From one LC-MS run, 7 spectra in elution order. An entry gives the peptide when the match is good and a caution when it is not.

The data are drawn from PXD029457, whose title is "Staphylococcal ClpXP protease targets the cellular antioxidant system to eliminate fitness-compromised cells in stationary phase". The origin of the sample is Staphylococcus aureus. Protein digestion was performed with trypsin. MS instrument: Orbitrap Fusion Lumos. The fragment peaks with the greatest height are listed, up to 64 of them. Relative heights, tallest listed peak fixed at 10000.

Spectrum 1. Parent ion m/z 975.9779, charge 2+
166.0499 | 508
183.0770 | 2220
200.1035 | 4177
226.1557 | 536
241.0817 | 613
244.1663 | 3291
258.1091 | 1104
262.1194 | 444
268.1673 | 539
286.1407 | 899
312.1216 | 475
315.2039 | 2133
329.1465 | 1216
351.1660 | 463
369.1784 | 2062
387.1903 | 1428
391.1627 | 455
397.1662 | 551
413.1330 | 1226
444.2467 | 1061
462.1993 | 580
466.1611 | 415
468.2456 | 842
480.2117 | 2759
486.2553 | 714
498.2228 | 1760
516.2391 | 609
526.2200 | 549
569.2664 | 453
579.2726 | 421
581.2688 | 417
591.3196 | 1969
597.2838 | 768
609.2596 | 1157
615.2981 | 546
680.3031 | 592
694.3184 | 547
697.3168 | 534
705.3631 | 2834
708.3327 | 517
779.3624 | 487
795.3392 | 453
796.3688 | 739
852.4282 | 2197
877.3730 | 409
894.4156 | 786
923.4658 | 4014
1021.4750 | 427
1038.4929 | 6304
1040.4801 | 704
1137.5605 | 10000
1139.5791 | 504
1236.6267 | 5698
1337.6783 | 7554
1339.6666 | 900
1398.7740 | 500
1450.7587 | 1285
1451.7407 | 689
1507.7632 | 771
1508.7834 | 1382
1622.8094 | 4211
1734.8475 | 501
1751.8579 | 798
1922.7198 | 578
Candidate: AQEN[+0.9840]GLTVVDAFNFEAPK, strong
Ion assignments:
166.0499 | 508 unknown
183.0770 | 2220 b2-NH3
200.1035 | 4177 b2
226.1557 | 536 y2-H2O
241.0817 | 613 unknown
244.1663 | 3291 y2
258.1091 | 1104 internal QE
262.1194 | 444 internal FN
268.1673 | 539 unknown
286.1407 | 899 internal N[+0.9840]GL
312.1216 | 475 b3-NH3
315.2039 | 2133 y3
329.1465 | 1216 b3
351.1660 | 463 unknown
369.1784 | 2062 unknown
387.1903 | 1428 internal N[+0.9840]GLT
391.1627 | 455 internal NFE
397.1662 | 551 unknown
413.1330 | 1226 unknown
444.2467 | 1061 y4
462.1993 | 580 internal NFEA
466.1611 | 415 unknown
468.2456 | 842 unknown
480.2117 | 2759 unknown
486.2553 | 714 unknown
498.2228 | 1760 unknown
516.2391 | 609 unknown
526.2200 | 549 unknown
569.2664 | 453 unknown
579.2726 | 421 unknown
581.2688 | 417 unknown
591.3196 | 1969 y5
597.2838 | 768 unknown
609.2596 | 1157 unknown
615.2981 | 546 unknown
680.3031 | 592 unknown
694.3184 | 547 unknown
697.3168 | 534 b7-H2O
705.3631 | 2834 y6
708.3327 | 517 unknown
779.3624 | 487 unknown
795.3392 | 453 unknown
796.3688 | 739 unknown
852.4282 | 2197 y7
877.3730 | 409 unknown
894.4156 | 786 unknown
923.4658 | 4014 y8
1021.4750 | 427 y9-NH3
1038.4929 | 6304 y9
1040.4801 | 704 unknown
1137.5605 | 10000 y10
1139.5791 | 504 unknown
1236.6267 | 5698 y11
1337.6783 | 7554 y12
1339.6666 | 900 unknown
1398.7740 | 500 unknown
1450.7587 | 1285 y13
1451.7407 | 689 unknown
1507.7632 | 771 unknown
1508.7834 | 1382 unknown
1622.8094 | 4211 y15
1734.8475 | 501 unknown
1751.8579 | 798 y16
1922.7198 | 578 unknown

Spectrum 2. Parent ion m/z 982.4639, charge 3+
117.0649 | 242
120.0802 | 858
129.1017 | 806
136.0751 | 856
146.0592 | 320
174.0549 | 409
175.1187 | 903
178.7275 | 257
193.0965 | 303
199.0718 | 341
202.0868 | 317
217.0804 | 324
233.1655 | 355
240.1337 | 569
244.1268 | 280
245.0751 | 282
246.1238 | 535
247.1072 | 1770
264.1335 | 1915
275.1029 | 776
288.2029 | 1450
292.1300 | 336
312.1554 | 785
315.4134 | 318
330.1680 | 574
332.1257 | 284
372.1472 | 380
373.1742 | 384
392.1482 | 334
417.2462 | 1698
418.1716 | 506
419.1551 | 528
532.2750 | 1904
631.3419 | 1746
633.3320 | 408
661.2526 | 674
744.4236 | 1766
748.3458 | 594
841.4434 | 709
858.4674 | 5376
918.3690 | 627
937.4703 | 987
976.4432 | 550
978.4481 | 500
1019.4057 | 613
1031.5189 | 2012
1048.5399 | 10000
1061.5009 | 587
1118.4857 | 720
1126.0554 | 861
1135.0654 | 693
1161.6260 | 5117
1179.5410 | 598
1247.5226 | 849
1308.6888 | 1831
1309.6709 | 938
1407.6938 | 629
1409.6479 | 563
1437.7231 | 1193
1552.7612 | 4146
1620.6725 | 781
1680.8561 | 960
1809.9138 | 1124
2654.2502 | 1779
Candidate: QYGSQDQETVEKDEFIW[+3.9949]NLVDEIR, strong
Ion assignments:
117.0649 | 242 unknown
120.0802 | 858 Imm-F
129.1017 | 806 unknown
136.0751 | 856 Imm-Y
146.0592 | 320 unknown
174.0549 | 409 unknown
175.1187 | 903 y1
178.7275 | 257 unknown
193.0965 | 303 unknown
199.0718 | 341 unknown
202.0868 | 317 unknown
217.0804 | 324 internal DE-CO
233.1655 | 355 unknown
240.1337 | 569 unknown
244.1268 | 280 internal KD
245.0751 | 282 internal DE
246.1238 | 535 unknown
247.1072 | 1770 unknown
264.1335 | 1915 a2
275.1029 | 776 b2-NH3
288.2029 | 1450 y2
292.1300 | 336 b2
312.1554 | 785 internal ETV-H2O
315.4134 | 318 unknown
330.1680 | 574 internal ETV
332.1257 | 284 b3-NH3
372.1472 | 380 unknown
373.1742 | 384 internal EKD
392.1482 | 334 unknown
417.2462 | 1698 y3
418.1716 | 506 b4-H2O
419.1551 | 528 b4-NH3
532.2750 | 1904 y4
631.3419 | 1746 y5
633.3320 | 408 unknown
661.2526 | 674 b6-H2O
744.4236 | 1766 y6
748.3458 | 594 unknown
841.4434 | 709 y7-NH3
858.4674 | 5376 y7
918.3690 | 627 unknown
937.4703 | 987 unknown
976.4432 | 550 unknown
978.4481 | 500 unknown
1019.4057 | 613 b9-H2O
1031.5189 | 2012 y8-NH3
1048.5399 | 10000 y8
1061.5009 | 587 unknown
1118.4857 | 720 unknown
1126.0554 | 861 unknown
1135.0654 | 693 unknown
1161.6260 | 5117 y9
1179.5410 | 598 unknown
1247.5226 | 849 b11-H2O
1308.6888 | 1831 y10
1309.6709 | 938 unknown
1407.6938 | 629 unknown
1409.6479 | 563 unknown
1437.7231 | 1193 y11
1552.7612 | 4146 y12
1620.6725 | 781 b14-NH3
1680.8561 | 960 y13
1809.9138 | 1124 y14
2654.2502 | 1779 y22

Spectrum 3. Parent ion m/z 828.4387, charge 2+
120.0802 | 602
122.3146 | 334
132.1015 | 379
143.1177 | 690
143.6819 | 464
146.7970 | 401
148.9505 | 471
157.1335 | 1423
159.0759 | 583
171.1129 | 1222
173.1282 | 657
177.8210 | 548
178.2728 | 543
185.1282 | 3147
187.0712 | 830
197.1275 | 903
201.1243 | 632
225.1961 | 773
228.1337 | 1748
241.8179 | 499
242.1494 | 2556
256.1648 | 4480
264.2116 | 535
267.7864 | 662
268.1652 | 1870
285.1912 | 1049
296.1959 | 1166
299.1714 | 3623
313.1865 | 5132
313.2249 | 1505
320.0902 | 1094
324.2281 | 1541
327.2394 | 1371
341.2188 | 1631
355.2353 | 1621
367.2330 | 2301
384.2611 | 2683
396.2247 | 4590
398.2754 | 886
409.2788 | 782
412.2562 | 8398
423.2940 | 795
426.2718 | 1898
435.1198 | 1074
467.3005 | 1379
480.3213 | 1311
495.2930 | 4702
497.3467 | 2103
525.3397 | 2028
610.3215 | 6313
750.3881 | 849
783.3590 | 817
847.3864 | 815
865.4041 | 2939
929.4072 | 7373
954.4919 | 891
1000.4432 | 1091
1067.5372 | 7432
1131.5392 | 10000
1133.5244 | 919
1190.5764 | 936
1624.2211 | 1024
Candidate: AIAVGIPGIQVDGM[+15.9949]DAL, moderate; or AIAVGIP[+15.9949]GIQVDGMDAL, very weak
Ion assignments (best match):
120.0802 | 602 unknown
122.3146 | 334 unknown
132.1015 | 379 y1
143.1177 | 690 unknown
143.6819 | 464 unknown
146.7970 | 401 unknown
148.9505 | 471 unknown
157.1335 | 1423 a2
159.0759 | 583 unknown
171.1129 | 1222 unknown
173.1282 | 657 unknown
177.8210 | 548 unknown
178.2728 | 543 unknown
185.1282 | 3147 b2
187.0712 | 830 unknown
197.1275 | 903 unknown
201.1243 | 632 unknown
225.1961 | 773 unknown
228.1337 | 1748 internal AVG
241.8179 | 499 unknown
242.1494 | 2556 unknown
256.1648 | 4480 b3
264.2116 | 535 unknown
267.7864 | 662 unknown
268.1652 | 1870 internal GIP
285.1912 | 1049 unknown
296.1959 | 1166 unknown
299.1714 | 3623 internal GIQ
313.1865 | 5132 unknown
313.2249 | 1505 unknown
320.0902 | 1094 internal DGM[+15.9949]
324.2281 | 1541 unknown
327.2394 | 1371 a4
341.2188 | 1631 internal IQV
355.2353 | 1621 b4
367.2330 | 2301 internal VGIP
384.2611 | 2683 a5
396.2247 | 4590 internal PGIQ
398.2754 | 886 unknown
409.2788 | 782 unknown
412.2562 | 8398 b5
423.2940 | 795 unknown
426.2718 | 1898 unknown
435.1198 | 1074 internal DGM[+15.9949]D
467.3005 | 1379 unknown
480.3213 | 1311 unknown
495.2930 | 4702 internal PGIQV
497.3467 | 2103 a6
525.3397 | 2028 b6
610.3215 | 6313 internal PGIQVD
750.3881 | 849 unknown
783.3590 | 817 unknown
847.3864 | 815 unknown
865.4041 | 2939 unknown
929.4072 | 7373 unknown
954.4919 | 891 unknown
1000.4432 | 1091 unknown
1067.5372 | 7432 y11-CH4SO
1131.5392 | 10000 y11
1133.5244 | 919 unknown
1190.5764 | 936 unknown
1624.2211 | 1024 unknown

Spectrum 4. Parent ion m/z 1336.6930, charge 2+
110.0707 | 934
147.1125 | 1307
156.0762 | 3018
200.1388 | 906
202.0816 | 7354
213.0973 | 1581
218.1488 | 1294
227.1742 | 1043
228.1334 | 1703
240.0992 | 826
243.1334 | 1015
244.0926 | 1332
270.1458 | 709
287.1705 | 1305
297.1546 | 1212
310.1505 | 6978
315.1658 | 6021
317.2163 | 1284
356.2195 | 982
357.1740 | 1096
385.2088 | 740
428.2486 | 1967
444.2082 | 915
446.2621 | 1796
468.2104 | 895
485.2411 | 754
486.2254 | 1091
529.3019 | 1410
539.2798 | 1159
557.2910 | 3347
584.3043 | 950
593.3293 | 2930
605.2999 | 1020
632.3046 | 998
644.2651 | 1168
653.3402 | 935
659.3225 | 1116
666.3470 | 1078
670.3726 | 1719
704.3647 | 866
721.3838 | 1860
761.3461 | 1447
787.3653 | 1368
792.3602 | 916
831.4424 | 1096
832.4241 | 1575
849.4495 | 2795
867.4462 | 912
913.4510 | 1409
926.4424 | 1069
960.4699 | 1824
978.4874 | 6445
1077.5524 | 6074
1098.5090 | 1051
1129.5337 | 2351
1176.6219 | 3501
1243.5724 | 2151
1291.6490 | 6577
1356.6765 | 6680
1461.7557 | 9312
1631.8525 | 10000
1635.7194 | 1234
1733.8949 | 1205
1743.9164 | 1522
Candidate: unknown

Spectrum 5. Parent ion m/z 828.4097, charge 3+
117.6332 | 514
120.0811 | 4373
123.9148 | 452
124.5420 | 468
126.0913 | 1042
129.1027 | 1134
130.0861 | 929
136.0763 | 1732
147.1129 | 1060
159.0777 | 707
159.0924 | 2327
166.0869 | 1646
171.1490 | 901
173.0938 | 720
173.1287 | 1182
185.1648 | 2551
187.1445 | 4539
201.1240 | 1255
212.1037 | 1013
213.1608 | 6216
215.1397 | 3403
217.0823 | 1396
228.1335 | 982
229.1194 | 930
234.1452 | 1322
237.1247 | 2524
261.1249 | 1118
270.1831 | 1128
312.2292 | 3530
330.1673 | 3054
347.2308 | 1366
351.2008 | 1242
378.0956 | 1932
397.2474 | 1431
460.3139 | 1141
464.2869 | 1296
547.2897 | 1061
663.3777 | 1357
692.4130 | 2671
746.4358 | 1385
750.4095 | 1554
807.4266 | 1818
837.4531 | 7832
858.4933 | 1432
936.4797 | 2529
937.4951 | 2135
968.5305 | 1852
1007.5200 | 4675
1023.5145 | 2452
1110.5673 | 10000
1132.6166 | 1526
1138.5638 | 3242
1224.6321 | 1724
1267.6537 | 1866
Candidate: TDLAPYVGASLEQMAEDTK[+42.0106]VFR, weak
Ion assignments:
117.6332 | 514 unknown
120.0811 | 4373 Imm-F
123.9148 | 452 unknown
124.5420 | 468 unknown
126.0913 | 1042 Imm-K(ac)-NH3
129.1027 | 1134 unknown
130.0861 | 929 unknown
136.0763 | 1732 Imm-Y
147.1129 | 1060 unknown
159.0777 | 707 unknown
159.0924 | 2327 unknown
166.0869 | 1646 unknown
171.1490 | 901 unknown
173.0938 | 720 unknown
173.1287 | 1182 unknown
185.1648 | 2551 unknown
187.1445 | 4539 unknown
201.1240 | 1255 unknown
212.1037 | 1013 unknown
213.1608 | 6216 unknown
215.1397 | 3403 unknown
217.0823 | 1396 b2
228.1335 | 982 internal VGA
229.1194 | 930 unknown
234.1452 | 1322 unknown
237.1247 | 2524 unknown
261.1249 | 1118 unknown
270.1831 | 1128 unknown
312.2292 | 3530 unknown
330.1673 | 3054 b3
347.2308 | 1366 unknown
351.2008 | 1242 unknown
378.0956 | 1932 unknown
397.2474 | 1431 unknown
460.3139 | 1141 unknown
464.2869 | 1296 unknown
547.2897 | 1061 unknown
663.3777 | 1357 unknown
692.4130 | 2671 y5
746.4358 | 1385 unknown
750.4095 | 1554 unknown
807.4266 | 1818 unknown
837.4531 | 7832 unknown
858.4933 | 1432 unknown
936.4797 | 2529 y7
937.4951 | 2135 unknown
968.5305 | 1852 unknown
1007.5200 | 4675 y8
1023.5145 | 2452 unknown
1110.5673 | 10000 unknown
1132.6166 | 1526 unknown
1138.5638 | 3242 y9
1224.6321 | 1724 unknown
1267.6537 | 1866 unknown

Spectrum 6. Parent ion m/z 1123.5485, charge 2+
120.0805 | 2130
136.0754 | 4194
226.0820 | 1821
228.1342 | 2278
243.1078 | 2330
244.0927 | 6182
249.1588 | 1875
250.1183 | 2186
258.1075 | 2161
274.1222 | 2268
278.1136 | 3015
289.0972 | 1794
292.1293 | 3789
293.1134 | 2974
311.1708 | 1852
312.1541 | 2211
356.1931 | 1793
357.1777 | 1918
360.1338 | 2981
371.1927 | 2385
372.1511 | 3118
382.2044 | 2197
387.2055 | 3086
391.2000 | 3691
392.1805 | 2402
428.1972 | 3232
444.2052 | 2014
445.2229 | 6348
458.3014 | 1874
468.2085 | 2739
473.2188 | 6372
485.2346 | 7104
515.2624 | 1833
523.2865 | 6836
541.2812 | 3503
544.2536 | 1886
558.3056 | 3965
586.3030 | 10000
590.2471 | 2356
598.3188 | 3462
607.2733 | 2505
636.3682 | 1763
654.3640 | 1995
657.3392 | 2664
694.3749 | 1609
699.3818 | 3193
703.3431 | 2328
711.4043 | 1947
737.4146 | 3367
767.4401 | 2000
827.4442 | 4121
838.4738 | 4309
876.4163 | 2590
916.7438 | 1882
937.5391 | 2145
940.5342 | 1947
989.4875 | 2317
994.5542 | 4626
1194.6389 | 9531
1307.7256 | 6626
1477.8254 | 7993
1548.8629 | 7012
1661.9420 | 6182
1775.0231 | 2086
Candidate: LNQEIIDYIDTLNYIDQY, strong
Ion assignments:
120.0805 | 2130 unknown
136.0754 | 4194 Imm-Y
226.0820 | 1821 unknown
228.1342 | 2278 b2
243.1078 | 2330 unknown
244.0927 | 6182 unknown
249.1588 | 1875 unknown
250.1183 | 2186 unknown
258.1075 | 2161 unknown
274.1222 | 2268 unknown
278.1136 | 3015 unknown
289.0972 | 1794 unknown
292.1293 | 3789 y2-H2O
293.1134 | 2974 y2-NH3
311.1708 | 1852 unknown
312.1541 | 2211 unknown
356.1931 | 1793 b3
357.1777 | 1918 unknown
360.1338 | 2981 unknown
371.1927 | 2385 unknown
372.1511 | 3118 unknown
382.2044 | 2197 unknown
387.2055 | 3086 unknown
391.2000 | 3691 unknown
392.1805 | 2402 unknown
428.1972 | 3232 unknown
444.2052 | 2014 unknown
445.2229 | 6348 unknown
458.3014 | 1874 unknown
468.2085 | 2739 b4-NH3
473.2188 | 6372 unknown
485.2346 | 7104 b4
515.2624 | 1833 unknown
523.2865 | 6836 unknown
541.2812 | 3503 unknown
544.2536 | 1886 unknown
558.3056 | 3965 unknown
586.3030 | 10000 unknown
590.2471 | 2356 unknown
598.3188 | 3462 b5
607.2733 | 2505 unknown
636.3682 | 1763 unknown
654.3640 | 1995 unknown
657.3392 | 2664 unknown
694.3749 | 1609 b6-NH3
699.3818 | 3193 unknown
703.3431 | 2328 unknown
711.4043 | 1947 b6
737.4146 | 3367 unknown
767.4401 | 2000 unknown
827.4442 | 4121 unknown
838.4738 | 4309 unknown
876.4163 | 2590 unknown
916.7438 | 1882 unknown
937.5391 | 2145 unknown
940.5342 | 1947 unknown
989.4875 | 2317 b8
994.5542 | 4626 unknown
1194.6389 | 9531 unknown
1307.7256 | 6626 unknown
1477.8254 | 7993 unknown
1548.8629 | 7012 unknown
1661.9420 | 6182 unknown
1775.0231 | 2086 unknown

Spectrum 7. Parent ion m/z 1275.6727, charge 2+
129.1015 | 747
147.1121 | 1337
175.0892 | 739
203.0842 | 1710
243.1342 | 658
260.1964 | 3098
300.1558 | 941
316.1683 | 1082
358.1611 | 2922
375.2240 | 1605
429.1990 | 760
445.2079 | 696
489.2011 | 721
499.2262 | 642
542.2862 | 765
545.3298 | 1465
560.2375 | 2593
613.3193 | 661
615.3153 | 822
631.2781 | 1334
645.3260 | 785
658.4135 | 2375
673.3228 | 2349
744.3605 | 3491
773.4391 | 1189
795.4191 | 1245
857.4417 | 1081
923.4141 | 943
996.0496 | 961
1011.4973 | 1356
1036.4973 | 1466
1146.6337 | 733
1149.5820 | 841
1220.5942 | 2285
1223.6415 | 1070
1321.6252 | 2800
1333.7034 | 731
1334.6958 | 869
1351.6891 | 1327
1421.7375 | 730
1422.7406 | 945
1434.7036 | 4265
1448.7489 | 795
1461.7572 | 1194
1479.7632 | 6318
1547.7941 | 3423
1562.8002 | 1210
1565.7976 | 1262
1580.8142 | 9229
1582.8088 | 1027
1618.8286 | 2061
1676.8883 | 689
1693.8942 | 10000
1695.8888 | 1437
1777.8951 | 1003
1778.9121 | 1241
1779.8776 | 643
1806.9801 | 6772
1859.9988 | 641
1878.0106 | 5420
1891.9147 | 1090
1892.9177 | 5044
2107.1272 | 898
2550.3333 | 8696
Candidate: AMLEDLAILTGAQVITDDLGLDLK with a sodium ion in place of a proton (+21.982 Da); the site is not settled, strong
Ion assignments:
129.1015 | 747 y1-H2O
147.1121 | 1337 y1
175.0892 | 739 a2
203.0842 | 1710 b2
243.1342 | 658 internal LE
260.1964 | 3098 y2
300.1558 | 941 internal DLA
316.1683 | 1082 b3
358.1611 | 2922 internal LED
375.2240 | 1605 y3
429.1990 | 760 internal EDLA
445.2079 | 696 b4
489.2011 | 721 internal MLED
499.2262 | 642 unknown
542.2862 | 765 unknown
545.3298 | 1465 y5
560.2375 | 2593 b5
613.3193 | 661 unknown
615.3153 | 822 unknown
631.2781 | 1334 unknown
645.3260 | 785 a6
658.4135 | 2375 y6
673.3228 | 2349 b6
744.3605 | 3491 b7
773.4391 | 1189 y7
795.4191 | 1245 unknown
857.4417 | 1081 b8
923.4141 | 943 unknown
996.0496 | 961 y19^2+
1011.4973 | 1356 y9
1036.4973 | 1466 unknown
1146.6337 | 733 unknown
1149.5820 | 841 unknown
1220.5942 | 2285 unknown
1223.6415 | 1070 y11
1321.6252 | 2800 unknown
1333.7034 | 731 y12-H2O
1334.6958 | 869 y12-NH3
1351.6891 | 1327 y12
1421.7375 | 730 unknown
1422.7406 | 945 y13
1434.7036 | 4265 unknown
1448.7489 | 795 unknown
1461.7572 | 1194 y14-H2O
1479.7632 | 6318 y14
1547.7941 | 3423 unknown
1562.8002 | 1210 y15-H2O
1565.7976 | 1262 unknown
1580.8142 | 9229 y15
1582.8088 | 1027 unknown
1618.8286 | 2061 unknown
1676.8883 | 689 y16-NH3
1693.8942 | 10000 y16
1695.8888 | 1437 unknown
1777.8951 | 1003 b17
1778.9121 | 1241 b17 iso1
1779.8776 | 643 unknown
1806.9801 | 6772 y17
1859.9988 | 641 y18-H2O
1878.0106 | 5420 y18
1891.9147 | 1090 unknown
1892.9177 | 5044 b18
2107.1272 | 898 unknown
2550.3333 | 8696 precursor